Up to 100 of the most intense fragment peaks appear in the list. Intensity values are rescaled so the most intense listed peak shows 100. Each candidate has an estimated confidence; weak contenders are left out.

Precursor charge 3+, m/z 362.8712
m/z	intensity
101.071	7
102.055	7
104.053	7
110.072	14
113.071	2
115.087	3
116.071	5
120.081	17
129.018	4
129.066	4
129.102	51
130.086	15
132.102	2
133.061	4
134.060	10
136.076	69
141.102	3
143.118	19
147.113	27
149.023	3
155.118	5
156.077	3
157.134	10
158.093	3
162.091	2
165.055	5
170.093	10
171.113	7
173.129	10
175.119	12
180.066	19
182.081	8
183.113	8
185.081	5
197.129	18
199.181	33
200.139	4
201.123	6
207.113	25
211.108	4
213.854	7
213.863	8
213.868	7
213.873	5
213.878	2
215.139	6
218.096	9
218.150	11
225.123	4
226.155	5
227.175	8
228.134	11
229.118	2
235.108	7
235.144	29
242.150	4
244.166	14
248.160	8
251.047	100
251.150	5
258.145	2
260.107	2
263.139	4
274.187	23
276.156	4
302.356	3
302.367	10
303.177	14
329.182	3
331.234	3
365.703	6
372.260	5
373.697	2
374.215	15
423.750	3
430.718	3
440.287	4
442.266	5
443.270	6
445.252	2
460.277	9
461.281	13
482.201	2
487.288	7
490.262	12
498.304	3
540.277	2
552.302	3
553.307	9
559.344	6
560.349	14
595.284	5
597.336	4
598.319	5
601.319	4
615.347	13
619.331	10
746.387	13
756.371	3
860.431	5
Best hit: LLNMQDKPK
Confidence: 99%
PTMs: none
Chemical formula: C47H83N13O14S
Calculated mass: 1085.5903 Da
Bonds covered: 7 of 8
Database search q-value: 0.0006
Residues the ladder does not order: none
What each peak is: [(147.113, "y1"), (244.166, "y2"), (372.260, "y3"), (487.288, "y4"), (615.347, "y5"), (746.387, "y6"), (373.697, "y6^2"), (860.431, "y7"), (430.718, "y7^2"), (227.175, "b2"), (129.102, "y1-H2O"), (130.086, "y1-NH3"), (226.155, "y2-H2O"), (235.144, "y4-H2O^2"), (597.336, "y5-H2O"), (598.319, "y5-NH3"), (199.181, "a2"), (101.071, "immonium Q"), (104.053, "immonium M")]

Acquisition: Species of origin: Legionella pneumophila. The peptides result from digestion with trypsin. Data were collected with HCD fragmentation on Q Exactive.